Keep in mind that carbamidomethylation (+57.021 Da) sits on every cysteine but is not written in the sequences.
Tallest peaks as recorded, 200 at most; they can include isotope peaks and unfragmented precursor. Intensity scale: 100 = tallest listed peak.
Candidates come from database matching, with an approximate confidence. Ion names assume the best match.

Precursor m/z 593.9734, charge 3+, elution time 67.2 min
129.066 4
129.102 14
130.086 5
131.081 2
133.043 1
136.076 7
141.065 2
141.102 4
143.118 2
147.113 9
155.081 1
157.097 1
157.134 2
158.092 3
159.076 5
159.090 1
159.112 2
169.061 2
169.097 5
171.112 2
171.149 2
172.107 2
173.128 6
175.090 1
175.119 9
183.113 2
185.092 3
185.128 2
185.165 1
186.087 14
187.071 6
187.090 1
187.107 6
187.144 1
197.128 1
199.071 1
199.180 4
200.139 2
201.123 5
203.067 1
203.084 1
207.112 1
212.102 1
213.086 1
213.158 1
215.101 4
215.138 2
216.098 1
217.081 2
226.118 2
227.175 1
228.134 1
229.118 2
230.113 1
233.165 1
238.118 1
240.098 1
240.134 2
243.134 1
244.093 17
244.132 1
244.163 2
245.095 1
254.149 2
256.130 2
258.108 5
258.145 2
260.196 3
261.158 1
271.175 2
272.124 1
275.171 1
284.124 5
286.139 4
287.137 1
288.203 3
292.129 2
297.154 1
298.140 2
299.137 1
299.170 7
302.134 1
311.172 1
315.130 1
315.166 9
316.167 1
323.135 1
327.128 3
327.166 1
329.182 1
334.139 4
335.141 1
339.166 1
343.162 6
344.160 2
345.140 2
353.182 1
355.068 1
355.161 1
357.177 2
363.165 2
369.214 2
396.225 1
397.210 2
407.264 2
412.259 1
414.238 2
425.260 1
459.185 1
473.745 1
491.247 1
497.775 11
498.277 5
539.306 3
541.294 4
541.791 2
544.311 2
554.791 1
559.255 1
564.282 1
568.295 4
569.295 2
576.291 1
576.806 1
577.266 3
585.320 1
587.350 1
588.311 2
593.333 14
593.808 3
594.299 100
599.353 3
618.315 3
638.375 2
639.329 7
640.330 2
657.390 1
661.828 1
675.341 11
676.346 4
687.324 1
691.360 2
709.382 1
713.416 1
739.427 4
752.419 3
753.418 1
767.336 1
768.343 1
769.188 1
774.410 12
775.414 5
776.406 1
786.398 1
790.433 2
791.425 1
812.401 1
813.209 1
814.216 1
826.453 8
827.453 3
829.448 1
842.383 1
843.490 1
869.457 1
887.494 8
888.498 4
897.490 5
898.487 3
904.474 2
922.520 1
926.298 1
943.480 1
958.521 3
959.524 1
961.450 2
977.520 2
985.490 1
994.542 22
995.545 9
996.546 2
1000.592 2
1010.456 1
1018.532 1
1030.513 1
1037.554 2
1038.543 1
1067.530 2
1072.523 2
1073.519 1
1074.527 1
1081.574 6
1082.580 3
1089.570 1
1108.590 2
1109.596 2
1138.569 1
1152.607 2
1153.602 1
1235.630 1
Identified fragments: 994.54 [y9] | 244.09 [b3] | 497.78 [y9 2+] | 995.55 [y9 isotope] | 175.12 [y1] | 315.17 [a4] | 826.45 [y7] | 343.16 [b4] | 1081.57 [y10] | 897.49 [y8] | 498.28 [y9 2+ isotope] | 258.11 [DAA internal] | 286.14 [VDA internal] | 568.30 [y11-NH3 2+] | 541.29 [y10 2+] | 129.07 [b2] | 739.43 [y6] | 288.20 [y2] | 539.31 [y4] | 827.45 [y7 isotope] | 1082.58 [y10 isotope] | 158.09 [y1-NH3] | 898.49 [y8 isotope] | 357.18 [VDAA internal] | 996.55 [y9 2nd isotope] | 345.14 [DAAS internal] | 541.79 [y10 2+ isotope] | 271.18 [y2-NH3] | 638.38 [y5] | 256.13 [ASP internal] | 977.52 [y9-NH3] | 1152.61 [y11] | 238.12 [ASP-H2O internal] | 245.10 [b3 isotope] | 272.12 [GDV internal] | 316.17 [a4 isotope] | 230.11 [AAS internal] | 327.17 [AASP internal] | 216.10 [a3] | 425.26 [y3] | 576.81 [y11 2+] | 212.10 [AAS-H2O internal] | 1153.60 [y11 isotope]
ID: AGDVVDAASPASTVNHLR (secure)
Monoisotopic mass: 1778.8911 Da
Precursor error: +4.1 ppm
Share of listed intensity explained: 27%
Backbone bonds with an ion: 14 of 17
Observed mass: 1778.898 Da

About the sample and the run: Sample from Mus musculus. Sample details: material: whole brain; genotype: wild type (Grb2 fl/fl control). The enzyme used for digestion was trypsin. Recorded with HCD fragmentation (instrument: Q Exactive Plus).